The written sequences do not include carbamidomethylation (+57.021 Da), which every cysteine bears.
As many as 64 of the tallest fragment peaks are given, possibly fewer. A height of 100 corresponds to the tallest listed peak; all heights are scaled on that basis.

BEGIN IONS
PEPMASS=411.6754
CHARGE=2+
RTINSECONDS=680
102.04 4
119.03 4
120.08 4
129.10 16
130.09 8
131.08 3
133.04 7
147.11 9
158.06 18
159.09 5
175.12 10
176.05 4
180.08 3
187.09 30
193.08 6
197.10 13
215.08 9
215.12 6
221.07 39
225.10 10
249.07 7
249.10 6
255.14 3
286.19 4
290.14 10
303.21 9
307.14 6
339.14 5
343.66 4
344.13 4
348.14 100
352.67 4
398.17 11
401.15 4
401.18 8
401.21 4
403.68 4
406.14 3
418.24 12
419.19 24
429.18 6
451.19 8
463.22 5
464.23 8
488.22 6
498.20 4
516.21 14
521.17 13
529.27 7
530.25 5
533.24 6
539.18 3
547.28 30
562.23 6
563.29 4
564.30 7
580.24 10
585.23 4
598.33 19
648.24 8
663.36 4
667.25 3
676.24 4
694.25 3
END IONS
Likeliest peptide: M[+15.9949]IE[-18.0106]GSCK
Confidence: very low, 30%
Other contenders: none of these, medium, 70%
Neutral mass: 821.336 Da
Peaks accounted for: 147.11 y1 | 307.14 y2 | 451.19 y4 | 562.23 y5 | 429.18 b4 | 516.21 b5 | 676.24 b6 | 129.10 y1-H2O | 130.09 y1-NH3 | 498.20 b5-H2O | 488.22 a5 | 648.24 a6 | 133.04 immonium C(cam)

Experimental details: For digestion, trypsin was used. These are HCD spectra acquired on Orbitrap Fusion Lumos.